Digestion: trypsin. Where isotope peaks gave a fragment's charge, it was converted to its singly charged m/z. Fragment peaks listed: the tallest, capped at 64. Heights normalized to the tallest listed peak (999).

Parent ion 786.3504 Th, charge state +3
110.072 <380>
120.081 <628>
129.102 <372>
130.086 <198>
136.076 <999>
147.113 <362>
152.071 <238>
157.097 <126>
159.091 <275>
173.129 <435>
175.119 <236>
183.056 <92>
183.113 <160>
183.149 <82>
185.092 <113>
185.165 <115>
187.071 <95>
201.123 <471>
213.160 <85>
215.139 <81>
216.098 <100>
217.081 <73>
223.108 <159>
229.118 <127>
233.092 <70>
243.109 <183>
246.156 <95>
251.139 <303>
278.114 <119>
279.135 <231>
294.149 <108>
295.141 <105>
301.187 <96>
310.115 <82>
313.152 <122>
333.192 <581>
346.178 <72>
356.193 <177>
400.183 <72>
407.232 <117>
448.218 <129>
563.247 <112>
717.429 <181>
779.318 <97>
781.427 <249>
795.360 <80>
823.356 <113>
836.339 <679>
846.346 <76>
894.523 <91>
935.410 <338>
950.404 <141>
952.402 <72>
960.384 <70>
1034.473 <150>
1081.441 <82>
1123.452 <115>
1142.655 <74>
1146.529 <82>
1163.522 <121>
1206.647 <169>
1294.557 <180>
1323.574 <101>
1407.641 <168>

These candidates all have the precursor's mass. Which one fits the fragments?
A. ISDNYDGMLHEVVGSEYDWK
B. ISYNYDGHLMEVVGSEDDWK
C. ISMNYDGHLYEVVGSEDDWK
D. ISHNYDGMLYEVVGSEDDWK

Pick B, ISYNYDGHLMEVVGSEDDWK.

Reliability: very high
Peak identities:
147.113  y1 +K
333.192  y2 +W
448.218  y3 +D
563.247  y4 +D
779.318  y6 +SE
836.339  y7 +G
935.410  y8 +V
1034.473  y9 +V
1163.522  y10 +E
1294.557  y11 +M
1407.641  y12 +L
201.123  b2 +IS
950.404  b8
1323.574  b11 +LME
129.102  y1-H2O
130.086  y1-NH3
216.098  y3-NH3++
183.113  b2-H2O
346.178  b3-H2O
173.129  a2
157.097  VG internal
217.081  SE internal
229.118  EV internal
278.114  YN internal
310.115  DGH internal
110.072  immonium H
136.076  immonium Y
159.091  immonium W